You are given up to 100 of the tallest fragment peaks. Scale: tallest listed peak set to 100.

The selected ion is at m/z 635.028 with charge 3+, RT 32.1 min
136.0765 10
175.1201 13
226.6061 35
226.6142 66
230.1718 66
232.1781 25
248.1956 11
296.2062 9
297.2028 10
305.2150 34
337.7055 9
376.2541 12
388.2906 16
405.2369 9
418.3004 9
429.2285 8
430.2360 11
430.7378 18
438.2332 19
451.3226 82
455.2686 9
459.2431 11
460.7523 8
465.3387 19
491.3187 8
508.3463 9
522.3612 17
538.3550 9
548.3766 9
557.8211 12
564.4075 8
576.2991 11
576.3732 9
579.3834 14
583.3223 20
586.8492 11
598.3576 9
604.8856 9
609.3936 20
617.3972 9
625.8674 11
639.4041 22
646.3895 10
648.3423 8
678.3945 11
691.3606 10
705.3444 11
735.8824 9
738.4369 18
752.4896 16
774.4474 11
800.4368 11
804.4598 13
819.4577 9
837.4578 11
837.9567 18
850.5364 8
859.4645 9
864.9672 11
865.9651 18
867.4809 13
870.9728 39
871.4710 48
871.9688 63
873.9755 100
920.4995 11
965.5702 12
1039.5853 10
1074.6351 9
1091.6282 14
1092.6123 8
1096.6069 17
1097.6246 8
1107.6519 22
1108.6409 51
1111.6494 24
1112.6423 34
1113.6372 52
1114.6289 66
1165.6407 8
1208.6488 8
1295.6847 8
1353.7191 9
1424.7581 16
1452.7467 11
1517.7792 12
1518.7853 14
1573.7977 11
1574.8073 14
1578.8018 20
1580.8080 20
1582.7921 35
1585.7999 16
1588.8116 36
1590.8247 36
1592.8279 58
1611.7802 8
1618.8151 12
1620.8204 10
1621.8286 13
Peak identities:
* 136.0765 = imm(Y)
* 305.2150 = intact tag
* 376.2541 = b(1)
* 405.2369 = b(4)^2
* 451.3226 = y(1)
* 460.7523 = b(5)-17^2
* 522.3612 = y(2)
* 583.3223 = b(7)^2
* 609.3936 = y(3)
* 678.3945 = b(3)-17
* 691.3606 = b(9)^2
* 738.4369 = y(4)
* 867.4809 = y(5)
* 920.4995 = b(5)-17
* 1165.6407 = b(7)
* 1208.6488 = y(8)
* 1424.7581 = a(10)
* 1452.7467 = b(10)
Best match: [+304.2071]-AYRNQVEESAK[+304.2071] [high, 90%]
Calculated monoisotopic mass: 1902.0456 Da
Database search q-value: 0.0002
Protein's organism: Mus musculus
Neutral mass: 1902.062 Da

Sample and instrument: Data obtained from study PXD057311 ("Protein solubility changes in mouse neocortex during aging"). Sample: Mus musculus. Conditions of this sample: run type: fraction series; material: neocortex; fraction: basic pH fraction 64. The enzyme used for digestion was trypsin. The peptide ions were fragmented by HCD; the mass spectrometer was Orbitrap Exploris 480.